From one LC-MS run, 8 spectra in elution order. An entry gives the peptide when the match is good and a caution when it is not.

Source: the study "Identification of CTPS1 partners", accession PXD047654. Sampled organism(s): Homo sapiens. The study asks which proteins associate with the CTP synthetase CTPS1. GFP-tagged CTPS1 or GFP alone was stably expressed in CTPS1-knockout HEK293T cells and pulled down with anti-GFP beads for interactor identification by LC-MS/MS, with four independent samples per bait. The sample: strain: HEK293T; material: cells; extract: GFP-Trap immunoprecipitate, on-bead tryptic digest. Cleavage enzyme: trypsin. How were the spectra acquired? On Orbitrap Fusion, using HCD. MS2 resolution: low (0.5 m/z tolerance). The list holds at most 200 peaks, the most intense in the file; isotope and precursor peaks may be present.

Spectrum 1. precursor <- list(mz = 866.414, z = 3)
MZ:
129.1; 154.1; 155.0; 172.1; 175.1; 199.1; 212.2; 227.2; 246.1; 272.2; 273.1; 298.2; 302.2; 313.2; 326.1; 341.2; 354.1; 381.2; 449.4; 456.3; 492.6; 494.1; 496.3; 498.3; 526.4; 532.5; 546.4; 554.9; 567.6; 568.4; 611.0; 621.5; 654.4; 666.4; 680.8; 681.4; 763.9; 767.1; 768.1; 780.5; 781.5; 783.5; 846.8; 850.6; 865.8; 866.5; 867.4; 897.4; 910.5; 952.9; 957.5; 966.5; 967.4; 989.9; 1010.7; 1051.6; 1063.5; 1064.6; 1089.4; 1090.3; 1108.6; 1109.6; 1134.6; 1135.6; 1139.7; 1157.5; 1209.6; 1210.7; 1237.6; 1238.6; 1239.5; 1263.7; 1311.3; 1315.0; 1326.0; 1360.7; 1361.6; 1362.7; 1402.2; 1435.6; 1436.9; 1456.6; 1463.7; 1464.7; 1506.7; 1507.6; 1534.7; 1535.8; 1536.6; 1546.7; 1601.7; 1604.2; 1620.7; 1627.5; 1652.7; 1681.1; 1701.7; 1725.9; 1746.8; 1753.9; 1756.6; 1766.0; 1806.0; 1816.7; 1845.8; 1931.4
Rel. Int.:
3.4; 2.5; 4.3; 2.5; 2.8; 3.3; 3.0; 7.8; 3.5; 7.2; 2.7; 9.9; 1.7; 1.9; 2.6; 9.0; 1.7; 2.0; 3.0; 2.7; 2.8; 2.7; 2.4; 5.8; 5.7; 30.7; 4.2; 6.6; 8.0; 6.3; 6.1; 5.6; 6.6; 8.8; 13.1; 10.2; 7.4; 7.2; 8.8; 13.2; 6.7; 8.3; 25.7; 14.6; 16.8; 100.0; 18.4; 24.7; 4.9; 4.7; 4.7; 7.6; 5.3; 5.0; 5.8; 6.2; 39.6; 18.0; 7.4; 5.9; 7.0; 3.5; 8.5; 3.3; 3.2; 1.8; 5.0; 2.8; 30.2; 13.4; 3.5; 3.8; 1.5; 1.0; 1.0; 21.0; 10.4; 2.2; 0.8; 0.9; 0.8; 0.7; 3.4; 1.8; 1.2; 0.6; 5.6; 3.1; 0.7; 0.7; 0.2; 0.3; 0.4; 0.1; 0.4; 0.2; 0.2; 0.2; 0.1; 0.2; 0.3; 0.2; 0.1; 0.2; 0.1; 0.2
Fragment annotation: no assignments
Top candidate: unidentified
Measured neutral mass: 2596.220 Da

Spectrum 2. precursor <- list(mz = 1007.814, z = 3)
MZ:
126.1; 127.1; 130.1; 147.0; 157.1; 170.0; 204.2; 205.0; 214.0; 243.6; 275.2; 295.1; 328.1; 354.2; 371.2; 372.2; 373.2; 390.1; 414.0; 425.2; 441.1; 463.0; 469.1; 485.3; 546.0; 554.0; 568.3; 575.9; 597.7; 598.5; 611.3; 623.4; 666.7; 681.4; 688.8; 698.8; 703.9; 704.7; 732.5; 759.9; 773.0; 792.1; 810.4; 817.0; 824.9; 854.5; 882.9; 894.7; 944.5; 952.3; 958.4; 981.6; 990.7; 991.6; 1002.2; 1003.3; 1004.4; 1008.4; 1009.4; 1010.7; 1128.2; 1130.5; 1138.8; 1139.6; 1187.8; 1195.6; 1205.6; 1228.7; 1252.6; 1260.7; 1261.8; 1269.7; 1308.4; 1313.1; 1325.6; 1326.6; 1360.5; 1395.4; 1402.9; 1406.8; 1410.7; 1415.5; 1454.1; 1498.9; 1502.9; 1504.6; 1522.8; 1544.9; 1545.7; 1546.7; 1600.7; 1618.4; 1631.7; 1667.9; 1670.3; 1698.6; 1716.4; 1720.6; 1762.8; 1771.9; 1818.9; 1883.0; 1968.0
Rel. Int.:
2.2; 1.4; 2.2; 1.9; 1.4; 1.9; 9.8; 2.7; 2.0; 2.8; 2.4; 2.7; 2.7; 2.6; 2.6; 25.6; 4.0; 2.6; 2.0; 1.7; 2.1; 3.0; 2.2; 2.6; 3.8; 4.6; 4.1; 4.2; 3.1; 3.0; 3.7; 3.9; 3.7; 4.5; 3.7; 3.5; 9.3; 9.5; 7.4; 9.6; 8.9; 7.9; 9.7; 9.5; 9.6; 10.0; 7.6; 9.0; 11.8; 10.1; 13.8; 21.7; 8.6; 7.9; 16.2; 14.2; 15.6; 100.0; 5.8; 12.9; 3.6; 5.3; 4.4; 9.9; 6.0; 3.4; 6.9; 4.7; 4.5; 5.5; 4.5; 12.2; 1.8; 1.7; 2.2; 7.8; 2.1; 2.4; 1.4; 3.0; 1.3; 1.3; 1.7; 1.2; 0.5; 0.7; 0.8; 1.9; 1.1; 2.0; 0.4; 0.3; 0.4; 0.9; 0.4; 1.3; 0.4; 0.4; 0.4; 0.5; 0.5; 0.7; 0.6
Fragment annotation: y1 +K 147.0, y2 +G 204.2, y3 +A 275.2, y4 +P 372.2, y5 +I 485.3, y19^2 958.4, b2 +GR 214.0, b4 +GG 328.1, b5 +P 425.2, b9 854.5, b11^2 +HD 554.0, b12^2 +N[Deamidated] 611.3, b14 +AN 1406.8, b14^2 703.9, b15^2 +G 732.5, b17^2 +GQ 824.9, b18 +N 1762.8, b21^2 +GTV 1010.7, b23^2 +QE 1138.8, b23^3 759.9, b24^2 +I 1195.6, b26^2 +M[Oxidation]I 1325.6, y1-NH3 130.1, b20-H2O^2 or b20-NH3^2 952.3, parent-H2O^3 1002.2
Top candidate: GRGGPPGQFHDN[Deamidated]ANGGQNGTVQEIM[Oxidation]IPAGK
ID confidence: toss-up
Other candidates: GRGGPPGQFHDNAN[Deamidated]GGQNGTVQEIM[Oxidation]IPAGK [toss-up]
The site of the modification is ambiguous.
From protein: Far upstream element-binding protein 2 (KHSRP, Q92945); Protein positions: 215-244; Measured neutral mass: 3020.420 Da

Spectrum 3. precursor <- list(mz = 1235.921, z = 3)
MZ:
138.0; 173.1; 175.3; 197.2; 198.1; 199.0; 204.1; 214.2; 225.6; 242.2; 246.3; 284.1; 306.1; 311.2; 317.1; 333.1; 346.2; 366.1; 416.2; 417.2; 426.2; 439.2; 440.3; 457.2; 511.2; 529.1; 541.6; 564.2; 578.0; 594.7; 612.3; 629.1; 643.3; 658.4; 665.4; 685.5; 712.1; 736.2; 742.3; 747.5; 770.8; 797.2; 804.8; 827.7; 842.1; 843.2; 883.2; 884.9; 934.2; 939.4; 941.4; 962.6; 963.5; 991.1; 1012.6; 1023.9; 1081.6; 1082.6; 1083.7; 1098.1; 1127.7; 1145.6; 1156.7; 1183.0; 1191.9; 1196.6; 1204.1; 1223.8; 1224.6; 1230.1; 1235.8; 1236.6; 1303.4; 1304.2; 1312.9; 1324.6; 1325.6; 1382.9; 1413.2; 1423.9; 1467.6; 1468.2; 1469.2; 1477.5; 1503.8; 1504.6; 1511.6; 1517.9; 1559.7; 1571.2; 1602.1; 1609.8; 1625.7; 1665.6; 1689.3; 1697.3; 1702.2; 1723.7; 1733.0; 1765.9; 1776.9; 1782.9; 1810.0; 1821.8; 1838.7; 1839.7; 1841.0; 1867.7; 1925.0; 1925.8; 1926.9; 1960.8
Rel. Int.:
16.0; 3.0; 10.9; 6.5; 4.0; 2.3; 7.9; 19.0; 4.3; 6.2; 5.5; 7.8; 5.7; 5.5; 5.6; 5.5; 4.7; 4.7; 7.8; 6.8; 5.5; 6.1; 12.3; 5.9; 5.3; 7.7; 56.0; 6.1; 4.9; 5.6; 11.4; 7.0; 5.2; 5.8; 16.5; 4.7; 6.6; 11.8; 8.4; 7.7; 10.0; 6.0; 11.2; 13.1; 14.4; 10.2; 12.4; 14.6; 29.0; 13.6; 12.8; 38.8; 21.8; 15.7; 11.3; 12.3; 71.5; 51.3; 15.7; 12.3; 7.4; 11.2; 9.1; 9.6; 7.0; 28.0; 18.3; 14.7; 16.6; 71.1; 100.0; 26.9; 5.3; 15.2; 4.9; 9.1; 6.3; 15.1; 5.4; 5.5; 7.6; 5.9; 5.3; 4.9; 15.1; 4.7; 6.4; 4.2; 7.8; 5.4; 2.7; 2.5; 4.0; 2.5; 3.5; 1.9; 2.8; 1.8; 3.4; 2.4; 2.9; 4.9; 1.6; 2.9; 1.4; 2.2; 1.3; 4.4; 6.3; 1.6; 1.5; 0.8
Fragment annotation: y1 +R 175.3, y3 +KI 416.2, y5 +YY 742.3, y8 +PNQ 1081.6, y8^2 541.6, y9 +D 1196.6, y11 +SV 1382.9, y15^2 934.2, y16^2 +G 962.6, y23^2 1324.6, y26^2 +ATN 1467.6, b2 +QL 242.2, b4 +SQ 457.2, b6 +AT 629.1, b16 1625.7, b17^2 +G 842.1, b19 +VG 1838.7, b26^2 1312.9, b33^2 1765.9, b3-H2O 311.2, b4-H2O 439.2, b4-NH3 440.3, b5-NH3 511.2, b6-NH3 612.3, b19-NH3 1821.8, b21-H2O^2 1023.9, a2 214.2, y8+i 1082.6
Top candidate: QLSQATAAATNHTTDNGVGPEEESVDPNQYYKIR as its M+1 isotope
ID confidence: toss-up
Other candidates: QLSQATAAATNHTTDN[Deamidated]GVGPEEESVDPNQYYKIR [toss-up]; QLSQATAAATN[Deamidated]HTTDNGVGPEEESVDPNQYYKIR [long shot]
The extra dalton could be deamidation or an isotope peak.
From protein: Lysine--tRNA ligase (KARS1, Q15046); Protein positions: 47-80; Measured neutral mass: 3704.741 Da (M+1 peak)

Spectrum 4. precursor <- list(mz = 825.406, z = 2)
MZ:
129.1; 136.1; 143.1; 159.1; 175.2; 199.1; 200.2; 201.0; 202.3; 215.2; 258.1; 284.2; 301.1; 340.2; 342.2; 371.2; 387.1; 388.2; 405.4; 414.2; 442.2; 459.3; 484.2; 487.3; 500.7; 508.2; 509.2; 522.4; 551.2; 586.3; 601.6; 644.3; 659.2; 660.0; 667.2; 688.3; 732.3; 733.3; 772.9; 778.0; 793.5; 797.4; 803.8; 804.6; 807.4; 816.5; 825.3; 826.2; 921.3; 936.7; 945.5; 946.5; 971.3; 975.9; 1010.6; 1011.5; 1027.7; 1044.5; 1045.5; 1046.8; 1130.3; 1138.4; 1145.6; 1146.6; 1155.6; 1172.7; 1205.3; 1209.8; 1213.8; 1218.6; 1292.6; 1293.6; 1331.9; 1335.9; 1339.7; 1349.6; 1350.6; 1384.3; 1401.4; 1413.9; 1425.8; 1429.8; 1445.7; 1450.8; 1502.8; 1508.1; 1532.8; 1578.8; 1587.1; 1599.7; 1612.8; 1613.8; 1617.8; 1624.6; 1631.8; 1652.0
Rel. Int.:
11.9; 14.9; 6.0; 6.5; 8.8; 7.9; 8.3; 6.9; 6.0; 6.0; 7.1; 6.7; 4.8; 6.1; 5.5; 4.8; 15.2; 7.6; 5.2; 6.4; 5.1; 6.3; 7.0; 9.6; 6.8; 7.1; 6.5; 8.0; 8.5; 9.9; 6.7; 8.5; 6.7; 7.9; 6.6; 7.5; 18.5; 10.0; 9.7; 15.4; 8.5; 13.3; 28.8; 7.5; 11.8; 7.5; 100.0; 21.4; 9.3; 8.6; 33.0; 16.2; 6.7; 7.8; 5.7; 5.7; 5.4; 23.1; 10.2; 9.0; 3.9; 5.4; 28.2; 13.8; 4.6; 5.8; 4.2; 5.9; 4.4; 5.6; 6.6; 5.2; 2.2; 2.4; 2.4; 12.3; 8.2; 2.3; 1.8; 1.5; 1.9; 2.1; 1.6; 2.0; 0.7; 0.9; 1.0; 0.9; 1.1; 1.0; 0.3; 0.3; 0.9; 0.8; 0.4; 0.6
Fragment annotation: y1 +R 175.2, y6 732.3, y8 +NV 945.5, y9 +V 1044.5, y10 +T 1145.6, y11 +F 1292.6, y12 +G 1349.6, y13 +T 1450.8, y15 +AG 1578.8, b2 +AA 143.1, b3 +G 200.2, b4 +T 301.1, y5-NH3 644.3, b5-H2O 340.2, b6-H2O 487.3, parent-H2O^2 816.5, y6+i 733.3, y8+i 946.5, y9+i 1045.5, y10+i 1146.6, y12+i 1350.6
Top candidate: AAGTGFTVNVAW[Dioxidation]NGPR
ID confidence: very likely
Chemical formula: C72H108N22O23; Calculated monoisotopic mass: 1648.7958 Da; Share of listed intensity explained: 30%; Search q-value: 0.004; From protein: Protein deacetylase HDAC6 (HDAC6, Q9UBN7); Protein positions: 694-709; Measured neutral mass: 1648.797 Da

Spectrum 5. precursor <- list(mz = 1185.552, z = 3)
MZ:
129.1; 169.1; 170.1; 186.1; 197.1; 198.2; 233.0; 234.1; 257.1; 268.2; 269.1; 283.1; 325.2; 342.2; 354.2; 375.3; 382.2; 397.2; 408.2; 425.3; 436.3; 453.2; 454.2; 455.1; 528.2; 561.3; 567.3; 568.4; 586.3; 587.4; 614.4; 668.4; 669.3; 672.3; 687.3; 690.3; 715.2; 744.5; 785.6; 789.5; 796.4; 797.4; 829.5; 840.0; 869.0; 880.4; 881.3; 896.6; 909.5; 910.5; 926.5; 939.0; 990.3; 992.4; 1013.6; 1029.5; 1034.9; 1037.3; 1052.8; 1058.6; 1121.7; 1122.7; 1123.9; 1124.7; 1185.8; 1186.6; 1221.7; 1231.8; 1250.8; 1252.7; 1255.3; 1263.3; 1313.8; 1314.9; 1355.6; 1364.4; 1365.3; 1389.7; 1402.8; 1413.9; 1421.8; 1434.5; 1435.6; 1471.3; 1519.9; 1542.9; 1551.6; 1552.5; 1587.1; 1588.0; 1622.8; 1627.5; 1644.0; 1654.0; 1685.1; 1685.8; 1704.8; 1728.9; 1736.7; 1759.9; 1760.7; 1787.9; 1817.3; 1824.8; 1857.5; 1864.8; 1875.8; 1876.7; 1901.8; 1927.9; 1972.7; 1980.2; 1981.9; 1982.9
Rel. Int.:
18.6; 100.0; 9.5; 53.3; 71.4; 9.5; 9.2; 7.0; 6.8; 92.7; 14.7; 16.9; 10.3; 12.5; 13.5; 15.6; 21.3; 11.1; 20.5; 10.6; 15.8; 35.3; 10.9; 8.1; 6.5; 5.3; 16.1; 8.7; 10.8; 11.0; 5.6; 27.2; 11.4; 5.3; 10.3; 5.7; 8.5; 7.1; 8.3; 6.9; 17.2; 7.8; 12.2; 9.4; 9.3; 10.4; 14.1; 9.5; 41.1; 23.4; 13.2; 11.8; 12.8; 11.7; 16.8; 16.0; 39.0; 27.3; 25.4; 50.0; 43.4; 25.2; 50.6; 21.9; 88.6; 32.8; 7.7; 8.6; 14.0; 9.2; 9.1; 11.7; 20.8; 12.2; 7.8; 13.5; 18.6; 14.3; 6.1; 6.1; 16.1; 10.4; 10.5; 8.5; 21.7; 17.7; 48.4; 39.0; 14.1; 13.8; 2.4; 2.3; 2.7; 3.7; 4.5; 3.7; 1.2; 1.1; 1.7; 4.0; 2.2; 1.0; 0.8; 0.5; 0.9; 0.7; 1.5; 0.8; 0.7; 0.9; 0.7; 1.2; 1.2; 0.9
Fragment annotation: y3 +YSK 397.2, y5 +GL 567.3, y6 +T 668.4, y7 +K 796.4, y8 +L 909.5, y10 +PD 1121.7, y10^2 561.3, y11 +E 1250.8, y12^2 +E 690.3, y14 +DQ 1622.8, y15 +H 1759.9, y15^2 880.4, y15^3 587.4, y21^2 1263.3, y22^2 +T 1313.8, y23^2 +T 1364.4, y26^2 +PYN 1551.6, y26^3 1034.9, y27^2 +A 1587.1, y27^3 1058.6, y29^2 +PV 1685.1, y29^3 1123.9, b2 +GQ 186.1, b3 +P 283.1, b4 +V 382.2, b5 +A 453.2, b10 1029.5, y1-H2O 129.1, b2-NH3 169.1, b5-NH3 436.3, a4 354.2, a5 425.3, a13 1389.7, b5+i 454.2, y6+i 669.3, y7+i 797.4, y8+i 910.5, y10+i 1122.7, y15+i 1760.7
Top candidate: GQPVAPYNTTQFLM[Oxidation]DDHDQEEPDLKTGLYSK as its M+1 isotope
ID confidence: toss-up
Other candidates: GQPVAPYNTTQ[Deamidated]FLM[Oxidation]DDHDQEEPDLKTGLYSK [long shot]; GQPVAPYN[Deamidated]TTQFLM[Oxidation]DDHDQEEPDLKTGLYSK [long shot]
The extra dalton could be deamidation or an isotope peak.
From protein: Protein HEXIM1 (HEXIM1, O94992); Protein positions: 197-227; Measured neutral mass: 3553.634 Da (M+1 peak)

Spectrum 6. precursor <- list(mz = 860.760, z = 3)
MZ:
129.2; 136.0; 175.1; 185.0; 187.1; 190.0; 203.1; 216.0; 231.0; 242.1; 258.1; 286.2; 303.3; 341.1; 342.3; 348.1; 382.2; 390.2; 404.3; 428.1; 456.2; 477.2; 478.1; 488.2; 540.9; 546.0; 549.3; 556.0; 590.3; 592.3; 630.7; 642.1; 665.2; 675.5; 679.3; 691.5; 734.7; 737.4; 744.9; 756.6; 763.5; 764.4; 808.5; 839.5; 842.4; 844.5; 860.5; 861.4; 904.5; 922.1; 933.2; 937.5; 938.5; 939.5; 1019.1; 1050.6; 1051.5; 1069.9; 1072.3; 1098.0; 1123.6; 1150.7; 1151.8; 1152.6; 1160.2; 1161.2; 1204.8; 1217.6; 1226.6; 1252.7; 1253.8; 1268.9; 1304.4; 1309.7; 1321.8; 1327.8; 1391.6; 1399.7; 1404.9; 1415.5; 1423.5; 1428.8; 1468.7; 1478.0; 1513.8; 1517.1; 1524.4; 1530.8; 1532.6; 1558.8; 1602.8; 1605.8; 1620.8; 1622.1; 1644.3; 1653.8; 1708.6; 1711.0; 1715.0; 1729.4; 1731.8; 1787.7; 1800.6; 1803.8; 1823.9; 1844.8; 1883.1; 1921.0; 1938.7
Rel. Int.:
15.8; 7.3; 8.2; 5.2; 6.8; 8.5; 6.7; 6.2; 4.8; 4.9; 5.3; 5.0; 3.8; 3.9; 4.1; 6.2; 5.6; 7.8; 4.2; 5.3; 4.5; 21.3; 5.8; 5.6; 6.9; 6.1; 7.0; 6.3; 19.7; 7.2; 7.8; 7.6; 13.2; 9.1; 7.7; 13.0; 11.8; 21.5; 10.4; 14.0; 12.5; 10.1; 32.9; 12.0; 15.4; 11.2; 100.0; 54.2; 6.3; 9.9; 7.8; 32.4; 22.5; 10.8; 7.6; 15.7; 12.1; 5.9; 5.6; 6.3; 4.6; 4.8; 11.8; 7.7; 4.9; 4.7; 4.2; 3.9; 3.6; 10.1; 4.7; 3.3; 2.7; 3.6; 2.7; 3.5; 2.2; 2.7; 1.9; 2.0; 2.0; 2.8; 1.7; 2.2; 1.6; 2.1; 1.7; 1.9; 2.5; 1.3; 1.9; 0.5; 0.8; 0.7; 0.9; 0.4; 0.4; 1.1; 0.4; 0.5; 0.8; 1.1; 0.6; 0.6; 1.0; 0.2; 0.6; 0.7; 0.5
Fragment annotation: y1 +R 175.1, y4 +ASG 390.2, y5 +S 477.2, y6 +I 590.3, y7 +F 737.4, y8 +A 808.5, y9 +E 937.5, y10 +I 1050.6, y11 +T 1151.8, y12 +T 1252.7, b4 488.2, b6 +KF 763.5, b6^2 382.2, b11 1226.6, b12 +T 1327.8, b13 +T 1428.8, b17^2 922.1, b14-H2O^2 756.6, a2 203.1, imm. Y 136.0, y5+i 478.1, y9+i 938.5, y10+i 1051.5, y11+i 1152.6, y12+i 1253.8
Top candidate: TEKEKFAGGDYTTTIEAFISASGR as its M+1 isotope
ID confidence: near certain
Chemical formula: C113H175N29O40; Calculated monoisotopic mass: 2578.2551 Da; Share of listed intensity explained: 36%; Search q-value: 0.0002; From protein: Bifunctional glutamate/proline--tRNA ligase (EPRS1, P07814); Protein positions: 1211-1234; Measured neutral mass: 2579.258 Da (M+1 peak)

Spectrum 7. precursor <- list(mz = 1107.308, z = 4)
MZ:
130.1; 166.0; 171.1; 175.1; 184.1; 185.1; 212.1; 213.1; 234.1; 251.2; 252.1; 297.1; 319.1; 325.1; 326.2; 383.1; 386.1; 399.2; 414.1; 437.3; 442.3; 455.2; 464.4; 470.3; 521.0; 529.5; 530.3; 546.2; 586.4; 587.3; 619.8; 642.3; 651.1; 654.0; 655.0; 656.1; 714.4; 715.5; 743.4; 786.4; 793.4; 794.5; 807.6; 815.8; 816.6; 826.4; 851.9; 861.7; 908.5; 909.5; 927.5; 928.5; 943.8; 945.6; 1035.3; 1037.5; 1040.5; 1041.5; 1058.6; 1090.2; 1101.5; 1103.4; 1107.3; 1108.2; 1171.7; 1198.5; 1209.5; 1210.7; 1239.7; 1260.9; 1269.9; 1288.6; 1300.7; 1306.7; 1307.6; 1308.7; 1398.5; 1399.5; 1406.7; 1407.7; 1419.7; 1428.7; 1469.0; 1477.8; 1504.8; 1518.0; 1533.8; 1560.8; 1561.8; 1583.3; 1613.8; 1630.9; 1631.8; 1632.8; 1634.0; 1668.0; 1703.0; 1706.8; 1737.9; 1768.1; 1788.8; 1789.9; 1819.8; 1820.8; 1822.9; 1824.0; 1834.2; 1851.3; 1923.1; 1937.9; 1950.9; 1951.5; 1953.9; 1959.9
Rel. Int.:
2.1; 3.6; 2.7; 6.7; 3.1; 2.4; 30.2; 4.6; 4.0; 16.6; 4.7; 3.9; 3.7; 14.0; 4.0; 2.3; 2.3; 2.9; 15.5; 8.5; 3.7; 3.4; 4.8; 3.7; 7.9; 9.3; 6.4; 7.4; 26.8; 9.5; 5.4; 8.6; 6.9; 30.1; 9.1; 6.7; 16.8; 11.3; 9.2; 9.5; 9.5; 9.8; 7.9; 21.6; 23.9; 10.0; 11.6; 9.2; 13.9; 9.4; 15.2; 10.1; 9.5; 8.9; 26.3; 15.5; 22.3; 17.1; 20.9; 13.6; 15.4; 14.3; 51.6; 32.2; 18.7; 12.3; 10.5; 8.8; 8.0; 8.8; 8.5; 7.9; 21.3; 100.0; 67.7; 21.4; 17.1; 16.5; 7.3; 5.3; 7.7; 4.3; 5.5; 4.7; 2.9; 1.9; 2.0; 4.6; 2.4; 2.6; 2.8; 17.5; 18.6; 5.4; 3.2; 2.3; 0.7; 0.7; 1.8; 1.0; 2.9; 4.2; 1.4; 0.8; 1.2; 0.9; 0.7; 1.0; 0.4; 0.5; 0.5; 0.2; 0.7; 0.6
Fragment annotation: y1 +R 175.1, y3 +YV 437.3, y6 +NLE 793.4, y7 +D 908.5, y8 +E 1037.5, y10 +TA 1209.5, y11 +P 1306.7, y11^2 654.0, y12 +L 1419.7, y13 +N 1533.8, y14 +P 1630.9, y16 +SA 1788.8, b2 +IH 251.2, b5 +YLD 642.3, b6 +T 743.4, b8 +TT 945.6, b9 +L 1058.6, b10 +I 1171.7, b10^2 586.4, b11 +E 1300.7, b11^2 651.1, b15^2 861.7, b18^2 +YPS 1035.3, b23^2 1269.9, b26^2 +VSA 1398.5, y11-H2O 1288.6, y14-NH3 1613.8, b7-H2O 826.4, b8-H2O 927.5, b9-H2O or b29^3 1040.5, y7+i 909.5, b8-H2O+i 928.5, y10+i 1210.7, y11+i 1307.6, y14+i 1631.8
Top candidate: IHYLDTTTLIEPAPRYPSPPMGSVSAPNLPTAEDNLEYVR as its M+1 isotope
ID confidence: very likely
Chemical formula: C198H306N50O63S; Calculated monoisotopic mass: 4424.1999 Da; Share of listed intensity explained: 50%; From protein: Crk-like protein (CRKL, P46109); Protein positions: 90-129; Measured neutral mass: 4425.203 Da (M+1 peak)

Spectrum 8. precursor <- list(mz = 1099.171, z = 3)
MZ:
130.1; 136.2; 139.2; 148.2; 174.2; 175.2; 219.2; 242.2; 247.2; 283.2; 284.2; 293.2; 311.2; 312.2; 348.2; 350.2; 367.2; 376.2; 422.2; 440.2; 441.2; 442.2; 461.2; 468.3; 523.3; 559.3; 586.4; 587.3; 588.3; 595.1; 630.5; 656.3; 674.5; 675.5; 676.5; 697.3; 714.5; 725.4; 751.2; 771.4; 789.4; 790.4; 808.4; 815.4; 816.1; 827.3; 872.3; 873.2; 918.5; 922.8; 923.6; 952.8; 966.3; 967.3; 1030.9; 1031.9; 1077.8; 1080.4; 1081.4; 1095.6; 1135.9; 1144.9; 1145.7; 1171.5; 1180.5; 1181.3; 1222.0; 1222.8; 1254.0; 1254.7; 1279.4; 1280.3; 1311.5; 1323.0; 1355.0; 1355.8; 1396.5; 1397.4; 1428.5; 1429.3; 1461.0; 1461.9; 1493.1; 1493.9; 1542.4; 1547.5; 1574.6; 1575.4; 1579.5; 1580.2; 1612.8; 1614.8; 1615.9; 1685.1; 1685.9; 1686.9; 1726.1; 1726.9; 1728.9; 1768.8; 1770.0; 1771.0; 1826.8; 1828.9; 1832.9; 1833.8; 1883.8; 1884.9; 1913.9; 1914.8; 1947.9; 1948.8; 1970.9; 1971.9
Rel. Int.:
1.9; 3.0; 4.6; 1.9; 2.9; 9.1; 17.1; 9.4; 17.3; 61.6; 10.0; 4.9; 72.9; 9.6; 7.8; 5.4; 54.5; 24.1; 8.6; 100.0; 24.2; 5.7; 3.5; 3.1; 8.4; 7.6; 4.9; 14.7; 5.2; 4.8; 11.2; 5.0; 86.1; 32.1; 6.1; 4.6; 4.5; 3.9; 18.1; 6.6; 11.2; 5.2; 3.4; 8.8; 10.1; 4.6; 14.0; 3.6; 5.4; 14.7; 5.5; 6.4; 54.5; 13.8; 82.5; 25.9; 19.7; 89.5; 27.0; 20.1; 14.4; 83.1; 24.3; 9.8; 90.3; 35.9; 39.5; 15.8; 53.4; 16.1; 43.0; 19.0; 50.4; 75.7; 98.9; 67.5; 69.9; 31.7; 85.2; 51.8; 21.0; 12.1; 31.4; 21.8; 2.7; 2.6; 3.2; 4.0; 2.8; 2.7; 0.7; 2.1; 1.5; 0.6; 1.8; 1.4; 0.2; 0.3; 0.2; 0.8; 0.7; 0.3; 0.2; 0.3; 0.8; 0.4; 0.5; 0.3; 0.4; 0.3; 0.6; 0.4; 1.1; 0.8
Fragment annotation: y3^2 +SLK 174.2, y8 966.3, y24^2 1428.5, y25^2 +E 1493.1, b2 +M[Oxidation]Y 311.2, b3 +E 440.2, b11^2 697.3, b22^2 1355.0, y2-H2O 242.2, b2-H2O 293.2, b3-H2O 422.2, a2 283.2, imm. Y 136.2, b3+i 441.2
Top candidate: M[Oxidation]YEQQRDNLAQQ[Deamidated]SFNMEQANYTIQSLK
ID confidence: long shot
Other candidates: M[Oxidation]YEQQRDNLAQQSFN[Deamidated]MEQANYTIQSLK [long shot]; M[Oxidation]YEQQRDNLAQQSFNMEQ[Deamidated]ANYTIQSLK [long shot]; M[Oxidation]YEQQRDNLAQ[Deamidated]QSFNMEQANYTIQSLK [long shot]
The site of the modification is ambiguous.
Measured neutral mass: 3294.491 Da